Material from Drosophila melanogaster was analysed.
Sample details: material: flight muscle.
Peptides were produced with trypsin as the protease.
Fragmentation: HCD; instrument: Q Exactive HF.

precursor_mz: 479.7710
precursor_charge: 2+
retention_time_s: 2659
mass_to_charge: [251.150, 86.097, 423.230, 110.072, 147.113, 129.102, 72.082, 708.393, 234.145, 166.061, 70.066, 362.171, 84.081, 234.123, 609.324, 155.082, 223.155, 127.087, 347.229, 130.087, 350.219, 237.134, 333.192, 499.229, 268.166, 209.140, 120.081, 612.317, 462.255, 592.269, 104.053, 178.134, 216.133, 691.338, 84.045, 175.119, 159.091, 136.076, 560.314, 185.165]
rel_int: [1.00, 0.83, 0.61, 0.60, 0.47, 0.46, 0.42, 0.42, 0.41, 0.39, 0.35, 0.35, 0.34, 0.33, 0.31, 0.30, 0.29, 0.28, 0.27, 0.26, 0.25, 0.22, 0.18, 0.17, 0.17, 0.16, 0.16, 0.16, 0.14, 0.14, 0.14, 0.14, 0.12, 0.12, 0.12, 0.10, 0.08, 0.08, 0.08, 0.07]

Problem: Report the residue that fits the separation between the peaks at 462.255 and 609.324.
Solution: The observed gap, 147.069, agrees with the residue mass of phenylalanine (F), 147.068.

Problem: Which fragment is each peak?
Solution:
147.11 → y1
234.15 → y2
347.23 → y3
462.26 → y4
609.32 → y5
708.39 → y6
423.23 → y7++
251.15 → b2
350.22 → b3
612.32 → b5
129.10 → y1-H2O
130.09 → y1-NH3
216.13 → y2-H2O
223.16 → a2
209.14 → internal HV-CO
237.13 → internal HV
362.17 → internal VFD
499.23 → internal HVFD
72.08 → immonium V
84.08 → immonium K-NH3
86.10 → immonium L/I
110.07 → immonium H
120.08 → immonium F

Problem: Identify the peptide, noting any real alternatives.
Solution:
1. LHVFDISK: 0.99

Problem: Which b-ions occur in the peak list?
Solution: b2, b3 and b5.

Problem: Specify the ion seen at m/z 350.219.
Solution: mz=350.219; ion=b3; description=the first 3 residues (LHV), charge 1+